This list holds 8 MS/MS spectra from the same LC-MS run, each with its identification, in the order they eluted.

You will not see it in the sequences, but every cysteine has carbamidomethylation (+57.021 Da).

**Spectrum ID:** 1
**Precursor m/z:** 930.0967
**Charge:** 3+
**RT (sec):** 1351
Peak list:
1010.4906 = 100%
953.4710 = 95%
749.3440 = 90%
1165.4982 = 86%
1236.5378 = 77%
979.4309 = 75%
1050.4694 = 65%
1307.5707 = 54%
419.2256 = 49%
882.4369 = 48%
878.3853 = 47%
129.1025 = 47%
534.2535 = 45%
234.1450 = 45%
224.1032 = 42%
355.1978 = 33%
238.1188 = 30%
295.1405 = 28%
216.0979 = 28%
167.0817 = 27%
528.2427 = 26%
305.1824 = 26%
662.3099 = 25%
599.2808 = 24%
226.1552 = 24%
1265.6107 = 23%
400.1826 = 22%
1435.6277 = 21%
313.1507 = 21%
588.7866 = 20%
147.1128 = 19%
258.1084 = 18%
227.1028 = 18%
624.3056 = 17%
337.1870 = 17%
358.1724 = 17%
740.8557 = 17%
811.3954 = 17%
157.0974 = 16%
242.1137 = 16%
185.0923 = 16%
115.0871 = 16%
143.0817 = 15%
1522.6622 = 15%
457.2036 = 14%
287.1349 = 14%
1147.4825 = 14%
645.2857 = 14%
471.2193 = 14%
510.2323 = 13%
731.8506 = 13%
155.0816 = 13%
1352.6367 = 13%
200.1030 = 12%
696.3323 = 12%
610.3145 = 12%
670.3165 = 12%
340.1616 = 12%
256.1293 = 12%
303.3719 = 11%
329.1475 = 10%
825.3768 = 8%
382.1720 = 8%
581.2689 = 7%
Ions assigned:
147.1128	y1+
234.1450	y2+
305.1824	y3+
419.2256	y4+
534.2535	y5+
662.3099	y6+
749.3440	y7+
878.3853	y8+
979.4309	y9+
1050.4694	y10+
1165.4982	y11+
1236.5378	y12+
1307.5707	y13+
1435.6277	y15+
1522.6622	y16+
226.1552	b2+
355.1978	b3+
610.3145	b6+
811.3954	b9+
882.4369	b10+
953.4710	b11+
1010.4906	b12+
1265.6107	b15+
1352.6367	b16+
740.8557	b18++
129.1025	y1-H2O+
645.2857	y6-NH3+
1147.4825	y11-H2O+
337.1870	b3-H2O+
588.7866	b14-H2O++
624.3056	b15-H2O++
696.3323	b17-H2O++
731.8506	b18-H2O++
115.0871	AA-CO internal
143.0817	AA internal
155.0816	GP internal
157.0974	PS-CO internal
167.0817	PS-H2O internal
185.0923	PS internal
200.1030	GAA internal
216.0979	SQ internal
224.1032	GPS-H2O internal
227.1028	PE internal
238.1188	PAS-H2O internal
242.1137	GPS internal
256.1293	PAS internal
258.1084	AAD internal
287.1349	SGAA internal
313.1507	PASG internal
329.1475	AAAD internal
400.1826	PASGS internal
457.2036	PASGSG internal
471.2193	PSASGA internal
Matches:
- KPEPASGSGAAGPSASGAAADATESQDNASK with an M+1 precursor (very strong, 99%)

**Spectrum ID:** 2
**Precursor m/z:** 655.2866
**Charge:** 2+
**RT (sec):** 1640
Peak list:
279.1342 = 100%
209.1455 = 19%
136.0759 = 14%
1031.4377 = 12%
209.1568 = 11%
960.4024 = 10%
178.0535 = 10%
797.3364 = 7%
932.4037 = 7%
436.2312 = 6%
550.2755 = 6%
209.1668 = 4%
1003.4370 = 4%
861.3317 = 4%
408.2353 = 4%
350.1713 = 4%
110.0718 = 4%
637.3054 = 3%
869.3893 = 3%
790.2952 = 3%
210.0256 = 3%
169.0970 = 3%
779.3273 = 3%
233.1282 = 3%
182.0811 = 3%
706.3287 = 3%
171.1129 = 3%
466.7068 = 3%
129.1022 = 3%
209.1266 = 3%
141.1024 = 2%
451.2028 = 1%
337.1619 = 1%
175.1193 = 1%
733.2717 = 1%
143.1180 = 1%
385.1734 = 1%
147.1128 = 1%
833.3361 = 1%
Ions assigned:
182.0811	y1+
279.1342	y2+
350.1713	y3+
171.1129	b2+
436.2312	b5+
550.2755	b6+
637.3054	b7+
797.3364	b8+
960.4024	b9+
1031.4377	b10+
779.3273	b8-H2O+
143.1180	a2+
408.2353	a5+
932.4037	a9+
1003.4370	a10+
141.1024	AP-CO internal
169.0970	AP internal
337.1619	AAGH internal
110.0718	imm. H
136.0759	imm. Y
Matches:
- VAAGHNSCYAPY (very strong, 99%)

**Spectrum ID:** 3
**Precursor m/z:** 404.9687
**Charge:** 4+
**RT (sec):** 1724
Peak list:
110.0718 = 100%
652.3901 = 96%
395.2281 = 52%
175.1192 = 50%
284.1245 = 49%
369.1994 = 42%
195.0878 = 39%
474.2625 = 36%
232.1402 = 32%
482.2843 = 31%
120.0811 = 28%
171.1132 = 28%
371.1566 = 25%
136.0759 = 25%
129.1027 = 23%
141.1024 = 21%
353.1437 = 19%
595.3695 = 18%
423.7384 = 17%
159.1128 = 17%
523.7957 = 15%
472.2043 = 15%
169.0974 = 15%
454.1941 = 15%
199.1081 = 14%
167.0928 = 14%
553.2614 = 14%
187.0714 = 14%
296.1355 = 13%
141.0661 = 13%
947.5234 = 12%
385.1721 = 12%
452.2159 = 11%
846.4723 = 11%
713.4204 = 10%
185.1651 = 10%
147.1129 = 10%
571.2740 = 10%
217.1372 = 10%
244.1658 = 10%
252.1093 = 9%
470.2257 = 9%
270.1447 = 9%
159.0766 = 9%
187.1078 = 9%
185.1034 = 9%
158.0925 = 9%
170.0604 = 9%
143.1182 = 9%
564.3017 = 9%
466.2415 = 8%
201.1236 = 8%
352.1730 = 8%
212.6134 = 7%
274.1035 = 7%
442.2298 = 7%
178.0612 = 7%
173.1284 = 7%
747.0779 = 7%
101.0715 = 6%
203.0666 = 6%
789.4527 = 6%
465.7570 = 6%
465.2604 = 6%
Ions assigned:
175.1192	y1+
232.1402	y2+
369.1994	y3+
185.1034	y3++
482.2843	y4+
595.3695	y5+
652.3901	y6+
789.4527	y7+
395.2281	y7++
846.4723	y8+
423.7384	y8++
947.5234	y9+
474.2625	y9++
523.7957	y10++
199.1081	b2+
270.1447	b3+
385.1721	b4+
472.2043	b5+
571.2740	b6+
158.0925	y1-NH3+
352.1730	y3-NH3+
465.2604	y4-NH3+
454.1941	b5-H2O+
553.2614	b6-H2O+
171.1132	a2+
141.0661	TG-H2O internal
141.1024	PA-CO internal
159.0766	TG internal
159.1128	SV-CO internal
167.0928	GH-CO internal
169.0974	PA internal
173.1284	VT-CO internal
187.0714	AD internal
187.1078	SV internal
195.0878	GH internal
201.1236	VT internal
203.0666	DS internal
252.1093	GHG internal
274.1035	ADS internal
284.1245	PAD internal
296.1355	TGH internal
371.1566	PADS internal
470.2257	PADSV internal
110.0718	imm. H
Matches:
- TPADSVVTGHGLIHGR (very strong, 99%)

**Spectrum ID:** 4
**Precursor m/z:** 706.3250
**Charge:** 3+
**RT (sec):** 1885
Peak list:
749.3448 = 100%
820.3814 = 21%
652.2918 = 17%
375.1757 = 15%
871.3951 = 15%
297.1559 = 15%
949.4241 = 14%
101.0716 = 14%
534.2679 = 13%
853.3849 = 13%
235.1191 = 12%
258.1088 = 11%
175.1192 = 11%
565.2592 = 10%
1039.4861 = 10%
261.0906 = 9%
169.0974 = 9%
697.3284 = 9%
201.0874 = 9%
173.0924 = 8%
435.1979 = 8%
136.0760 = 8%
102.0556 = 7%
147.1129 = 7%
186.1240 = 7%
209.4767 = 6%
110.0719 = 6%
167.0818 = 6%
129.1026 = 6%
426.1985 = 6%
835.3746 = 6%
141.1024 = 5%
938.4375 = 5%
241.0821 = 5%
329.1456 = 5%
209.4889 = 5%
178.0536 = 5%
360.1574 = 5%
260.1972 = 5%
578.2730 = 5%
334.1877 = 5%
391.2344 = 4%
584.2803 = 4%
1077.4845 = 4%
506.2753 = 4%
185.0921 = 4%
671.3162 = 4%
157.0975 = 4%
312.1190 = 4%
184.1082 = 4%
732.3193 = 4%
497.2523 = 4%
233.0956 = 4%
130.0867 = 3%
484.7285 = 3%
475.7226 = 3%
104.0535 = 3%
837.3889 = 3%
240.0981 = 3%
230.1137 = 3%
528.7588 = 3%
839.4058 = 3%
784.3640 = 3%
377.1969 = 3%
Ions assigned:
175.1192	y1+
377.1969	y3+
565.2592	y5+
652.2918	y6+
749.3448	y7+
375.1757	y7++
820.3814	y8+
949.4241	y9+
1077.4845	y10+
201.0874	b2+
435.1979	b4+
534.2679	b5+
697.3284	b6+
784.3640	b7+
871.3951	b8+
484.7285	b9++
1039.4861	b10+
584.2803	b11++
732.3193	y7-NH3+
853.3849	b8-H2O+
475.7226	b9-H2O++
173.0924	a2+
506.2753	a5+
141.1024	PA-CO internal
157.0975	SP-CO internal
167.0818	SP-H2O internal
169.0974	PA internal
185.0921	SP internal
230.1137	QE-CO internal
235.1191	PH internal
240.0981	QE-H2O internal
258.1088	QE internal
297.1559	PAQ internal
329.1456	AQE internal
334.1877	PHV internal
426.1985	PAQE internal
497.2523	PHVY internal
671.3162	PHVYSS internal
101.0716	imm. Q
102.0556	imm. E
104.0535	imm. M
110.0719	imm. H
136.0760	imm. Y
Matches:
- AEPHVYSSPAQEAPSGMMAR with an M+1 precursor (very strong, 99%)

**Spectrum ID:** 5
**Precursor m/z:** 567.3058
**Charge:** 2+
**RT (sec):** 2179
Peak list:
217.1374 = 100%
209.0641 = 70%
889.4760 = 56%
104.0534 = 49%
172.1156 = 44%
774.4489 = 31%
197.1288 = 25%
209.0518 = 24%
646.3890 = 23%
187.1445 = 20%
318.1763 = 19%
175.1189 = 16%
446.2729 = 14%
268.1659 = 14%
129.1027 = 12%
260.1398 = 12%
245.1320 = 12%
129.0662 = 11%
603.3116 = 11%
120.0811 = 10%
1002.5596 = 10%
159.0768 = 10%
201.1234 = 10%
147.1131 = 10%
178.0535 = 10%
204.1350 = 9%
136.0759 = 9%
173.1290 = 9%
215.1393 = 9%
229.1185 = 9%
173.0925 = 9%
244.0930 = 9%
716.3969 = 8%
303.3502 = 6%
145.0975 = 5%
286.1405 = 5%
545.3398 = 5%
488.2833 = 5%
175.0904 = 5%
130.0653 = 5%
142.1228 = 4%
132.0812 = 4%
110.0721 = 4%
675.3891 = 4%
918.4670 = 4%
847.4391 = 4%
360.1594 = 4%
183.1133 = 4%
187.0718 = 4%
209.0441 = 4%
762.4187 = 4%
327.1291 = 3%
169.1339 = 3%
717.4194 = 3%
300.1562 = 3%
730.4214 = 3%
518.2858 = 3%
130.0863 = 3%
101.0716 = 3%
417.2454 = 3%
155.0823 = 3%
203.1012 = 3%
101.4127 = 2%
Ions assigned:
147.1131	y1+
204.1350	y2+
318.1763	y3+
417.2454	y4+
488.2833	y5+
603.3116	y6+
716.3969	y7+
847.4391	y8+
918.4670	y9+
215.1393	b2+
129.1027	y1-H2O+
130.0863	y1-NH3+
197.1288	b2-H2O+
268.1659	b3-H2O+
187.1445	a2+
286.1405	DAV internal
300.1562	LDA internal
360.1594	MLD internal
104.0534	imm. M
Matches:
- LTAMLDAVNGK with an M+1 precursor (very strong, 99%)

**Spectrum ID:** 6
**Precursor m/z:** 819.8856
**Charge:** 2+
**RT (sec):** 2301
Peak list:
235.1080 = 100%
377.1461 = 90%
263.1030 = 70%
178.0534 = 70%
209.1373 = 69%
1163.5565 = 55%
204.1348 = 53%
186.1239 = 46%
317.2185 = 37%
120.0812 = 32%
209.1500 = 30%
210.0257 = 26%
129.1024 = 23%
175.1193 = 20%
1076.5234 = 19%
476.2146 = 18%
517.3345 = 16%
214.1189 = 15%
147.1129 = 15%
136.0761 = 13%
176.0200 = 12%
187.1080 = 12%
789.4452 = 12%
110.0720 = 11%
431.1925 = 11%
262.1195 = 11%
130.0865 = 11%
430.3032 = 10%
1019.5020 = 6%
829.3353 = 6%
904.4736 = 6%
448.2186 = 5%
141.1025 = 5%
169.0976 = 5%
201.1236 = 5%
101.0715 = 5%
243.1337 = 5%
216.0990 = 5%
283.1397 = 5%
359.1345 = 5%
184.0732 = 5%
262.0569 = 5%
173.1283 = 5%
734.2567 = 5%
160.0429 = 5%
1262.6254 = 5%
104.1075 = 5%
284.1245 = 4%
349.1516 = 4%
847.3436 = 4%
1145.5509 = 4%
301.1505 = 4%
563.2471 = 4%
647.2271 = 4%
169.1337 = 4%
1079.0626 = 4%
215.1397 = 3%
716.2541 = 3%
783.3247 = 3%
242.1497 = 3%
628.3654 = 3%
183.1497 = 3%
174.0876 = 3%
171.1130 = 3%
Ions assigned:
147.1129	y1+
204.1348	y2+
317.2185	y3+
430.3032	y4+
517.3345	y5+
789.4452	y8+
904.4736	y9+
1019.5020	y10+
1076.5234	y11+
1163.5565	y12+
1262.6254	y13+
263.1030	b2+
377.1461	b3+
476.2146	b4+
563.2471	b5+
129.1024	y1-H2O+
130.0865	y1-NH3+
186.1239	y2-H2O+
187.1080	y2-NH3+
628.3654	y6-NH3+
1145.5509	y12-H2O+
359.1345	b3-H2O+
235.1080	a2+
349.1516	a3+
448.2186	a4+
171.1130	IG internal
173.1283	SI-CO internal
201.1236	SI internal
214.1189	NV internal
216.0990	SQ internal
262.1195	FN internal
283.1397	NVS-H2O internal
301.1505	NVS internal
101.0715	imm. Q
120.0812	imm. F
Matches:
- DFNVSGDDGSQSIIGK (very strong, 99%)

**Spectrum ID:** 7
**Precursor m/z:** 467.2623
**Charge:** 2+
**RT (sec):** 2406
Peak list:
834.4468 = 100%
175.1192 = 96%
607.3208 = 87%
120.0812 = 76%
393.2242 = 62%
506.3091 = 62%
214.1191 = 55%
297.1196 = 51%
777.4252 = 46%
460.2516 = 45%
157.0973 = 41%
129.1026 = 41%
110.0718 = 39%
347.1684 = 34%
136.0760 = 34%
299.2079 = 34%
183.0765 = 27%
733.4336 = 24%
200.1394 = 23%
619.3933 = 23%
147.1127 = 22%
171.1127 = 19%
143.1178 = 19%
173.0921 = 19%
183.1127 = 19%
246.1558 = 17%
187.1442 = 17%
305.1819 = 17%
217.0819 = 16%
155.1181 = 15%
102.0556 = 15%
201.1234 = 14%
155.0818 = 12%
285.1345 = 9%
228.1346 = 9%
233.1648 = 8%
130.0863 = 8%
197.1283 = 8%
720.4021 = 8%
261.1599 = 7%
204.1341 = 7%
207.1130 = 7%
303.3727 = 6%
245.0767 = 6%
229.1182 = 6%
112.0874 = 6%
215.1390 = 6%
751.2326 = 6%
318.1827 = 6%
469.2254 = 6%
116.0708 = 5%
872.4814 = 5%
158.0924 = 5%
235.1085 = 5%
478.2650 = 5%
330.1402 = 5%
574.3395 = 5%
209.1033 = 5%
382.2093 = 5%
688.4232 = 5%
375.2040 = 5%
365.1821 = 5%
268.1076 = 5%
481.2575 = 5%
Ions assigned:
175.1192	y1+
347.1684	y3+
460.2516	y4+
607.3208	y5+
720.4021	y6+
777.4252	y7+
834.4468	y8+
157.0973	b2+
214.1191	b3+
158.0924	y1-NH3+
330.1402	y3-NH3+
129.1026	a2+
143.1178	GL-CO internal
171.1127	GL internal
228.1346	GGL internal
233.1648	LF-CO internal
261.1599	LF internal
318.1827	GLF internal
375.2040	GGLF internal
112.0874	imm. R-NH3
120.0812	imm. F
Matches:
- VGGLFLGN[Deamidated]R (very strong, 98%)

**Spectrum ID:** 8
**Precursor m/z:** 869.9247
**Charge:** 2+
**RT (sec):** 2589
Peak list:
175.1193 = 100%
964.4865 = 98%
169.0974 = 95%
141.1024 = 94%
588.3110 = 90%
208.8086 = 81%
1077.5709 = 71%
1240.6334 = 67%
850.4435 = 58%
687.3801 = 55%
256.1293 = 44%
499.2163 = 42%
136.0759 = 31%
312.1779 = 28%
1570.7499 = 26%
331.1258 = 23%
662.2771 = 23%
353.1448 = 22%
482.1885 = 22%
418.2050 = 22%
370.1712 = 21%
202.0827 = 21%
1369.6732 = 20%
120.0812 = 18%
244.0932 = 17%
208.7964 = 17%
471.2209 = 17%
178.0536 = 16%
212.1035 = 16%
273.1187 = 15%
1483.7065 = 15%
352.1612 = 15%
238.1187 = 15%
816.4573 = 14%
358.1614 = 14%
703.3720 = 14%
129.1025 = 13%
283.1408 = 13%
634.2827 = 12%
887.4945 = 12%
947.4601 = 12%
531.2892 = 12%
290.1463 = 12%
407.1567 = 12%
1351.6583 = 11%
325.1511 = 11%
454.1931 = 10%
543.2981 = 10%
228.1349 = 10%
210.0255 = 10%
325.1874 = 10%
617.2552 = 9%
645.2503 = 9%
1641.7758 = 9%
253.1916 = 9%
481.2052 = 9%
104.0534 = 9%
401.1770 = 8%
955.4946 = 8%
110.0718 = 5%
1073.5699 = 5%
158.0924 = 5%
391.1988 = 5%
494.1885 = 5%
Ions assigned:
175.1193	y1+
290.1463	y2+
418.2050	y3+
531.2892	y4+
588.3110	y5+
687.3801	y6+
850.4435	y7+
964.4865	y8+
1077.5709	y9+
1240.6334	y10+
1369.6732	y11+
1483.7065	y12+
1570.7499	y13+
1641.7758	y14+
169.0974	b2+
256.1293	b3+
370.1712	b4+
499.2163	b5+
662.2771	b6+
158.0924	y1-NH3+
273.1187	y2-NH3+
401.1770	y3-NH3+
947.4601	y8-NH3+
1351.6583	y11-H2O+
238.1187	b3-H2O+
352.1612	b4-H2O+
353.1448	b4-NH3+
481.2052	b5-H2O+
482.1885	b5-NH3+
645.2503	b6-NH3+
141.1024	a2+
228.1349	a3+
471.2209	a5+
634.2827	a6+
202.0827	SN internal
244.0932	NE internal
331.1258	SNE internal
391.1988	YLN internal
407.1567	NEY internal
494.1885	SNEY internal
136.0759	imm. Y
Matches:
- PASNEYLNYVGLQDR (very strong, 99%)

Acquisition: The sample was obtained from Macrostomum lignano. Footprint, tail tissue or PNA pull-down proteins reduced (DTT), alkylated (iodoacetamide), digested with trypsin, chymotrypsin, V8, LysC or LysN, ZipTip C18 cleanup; nano-HPLC C18 column coupled to Q Exactive. Sample conditions: strain: DV1; material: tail tissue; extract: deglycosylated. Enzymatic digestion was performed using trypsin. Peptides were fragmented with HCD and the spectra were recorded on Q Exactive.